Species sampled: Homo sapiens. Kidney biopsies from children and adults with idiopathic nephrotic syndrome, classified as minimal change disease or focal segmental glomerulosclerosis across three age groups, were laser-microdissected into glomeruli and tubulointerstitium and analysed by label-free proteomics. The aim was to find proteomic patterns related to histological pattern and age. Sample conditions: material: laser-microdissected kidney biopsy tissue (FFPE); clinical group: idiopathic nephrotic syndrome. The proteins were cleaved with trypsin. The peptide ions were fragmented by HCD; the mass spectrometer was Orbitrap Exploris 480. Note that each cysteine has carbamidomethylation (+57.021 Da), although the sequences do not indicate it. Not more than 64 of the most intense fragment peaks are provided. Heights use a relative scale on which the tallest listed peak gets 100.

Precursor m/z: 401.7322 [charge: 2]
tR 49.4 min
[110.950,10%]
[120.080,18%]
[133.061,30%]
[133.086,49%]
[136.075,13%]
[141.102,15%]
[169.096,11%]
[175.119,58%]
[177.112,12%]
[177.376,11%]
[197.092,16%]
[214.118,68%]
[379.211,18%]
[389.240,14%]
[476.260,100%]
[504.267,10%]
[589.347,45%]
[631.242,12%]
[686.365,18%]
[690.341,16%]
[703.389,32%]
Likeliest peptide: VNLPFGR [99%]
Explained intensity: 65%
Bonds covered: 5 of 6
Protein's organism: Homo sapiens
Observed mass: 801.450 Da
Annotated peaks:
120.080 → F immonium
175.119 → y1
197.092 → b2-NH3
214.118 → b2
379.211 → y3
476.260 → y4
589.347 → y5
686.365 → y6-NH3
703.389 → y6